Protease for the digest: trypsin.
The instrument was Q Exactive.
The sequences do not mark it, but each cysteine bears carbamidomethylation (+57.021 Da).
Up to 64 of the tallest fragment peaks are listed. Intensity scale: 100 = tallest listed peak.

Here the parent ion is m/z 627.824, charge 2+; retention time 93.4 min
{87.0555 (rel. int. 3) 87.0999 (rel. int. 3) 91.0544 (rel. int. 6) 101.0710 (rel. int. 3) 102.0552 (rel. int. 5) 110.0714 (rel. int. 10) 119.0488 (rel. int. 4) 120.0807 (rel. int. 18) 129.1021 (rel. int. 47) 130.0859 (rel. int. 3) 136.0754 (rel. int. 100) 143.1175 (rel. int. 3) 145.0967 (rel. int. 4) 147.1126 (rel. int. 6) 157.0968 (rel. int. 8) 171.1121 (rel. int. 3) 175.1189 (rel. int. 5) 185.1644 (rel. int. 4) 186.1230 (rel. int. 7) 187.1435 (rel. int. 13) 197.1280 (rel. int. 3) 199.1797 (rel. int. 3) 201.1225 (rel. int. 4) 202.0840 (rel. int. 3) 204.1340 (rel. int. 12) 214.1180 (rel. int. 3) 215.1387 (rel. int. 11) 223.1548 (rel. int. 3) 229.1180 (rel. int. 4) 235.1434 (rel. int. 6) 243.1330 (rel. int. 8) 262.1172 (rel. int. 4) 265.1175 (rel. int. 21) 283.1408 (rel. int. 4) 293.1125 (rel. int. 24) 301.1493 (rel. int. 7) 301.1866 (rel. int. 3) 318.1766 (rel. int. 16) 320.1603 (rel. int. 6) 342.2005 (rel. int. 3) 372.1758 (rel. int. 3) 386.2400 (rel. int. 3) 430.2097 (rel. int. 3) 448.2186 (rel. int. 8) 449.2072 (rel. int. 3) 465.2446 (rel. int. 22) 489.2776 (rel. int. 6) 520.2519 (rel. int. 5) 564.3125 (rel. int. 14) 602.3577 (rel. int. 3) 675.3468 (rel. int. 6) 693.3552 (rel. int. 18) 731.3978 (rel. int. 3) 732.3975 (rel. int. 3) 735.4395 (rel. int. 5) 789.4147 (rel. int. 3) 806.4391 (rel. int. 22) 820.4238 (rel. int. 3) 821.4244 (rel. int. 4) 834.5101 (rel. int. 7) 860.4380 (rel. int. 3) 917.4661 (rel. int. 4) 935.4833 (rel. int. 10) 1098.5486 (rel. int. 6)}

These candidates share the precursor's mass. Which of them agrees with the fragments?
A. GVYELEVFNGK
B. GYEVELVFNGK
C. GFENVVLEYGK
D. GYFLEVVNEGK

Answer: A

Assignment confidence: confident
Annotation: 87.0555 -> imm(N) | 102.0552 -> imm(E) | 120.0807 -> imm(F) | 129.1021 -> a2 | 130.0859 -> y1-NH3 | 136.0754 -> imm(Y) | 147.1126 -> y1 | 157.0968 -> b2 | 186.1230 -> y2-H2O | 201.1225 -> int. EV-CO | 204.1340 -> y2 | 215.1387 -> int. EL-CO | 229.1180 -> int. EV | 243.1330 -> int. EL | 262.1172 -> int. FN | 265.1175 -> int. YE-CO | 293.1125 -> int. YE | 301.1493 -> y3-NH3 | 318.1766 -> y3 | 320.1603 -> b3 | 342.2005 -> int. LEV | 372.1758 -> int. ELE | 448.2186 -> y4-NH3 | 449.2072 -> b4 | 465.2446 -> y4 | 564.3125 -> y5 | 675.3468 -> y6-H2O | 693.3552 -> y6 | 789.4147 -> y7-NH3 | 806.4391 -> y7 | 917.4661 -> y8-H2O | 935.4833 -> y8 | 1098.5486 -> y9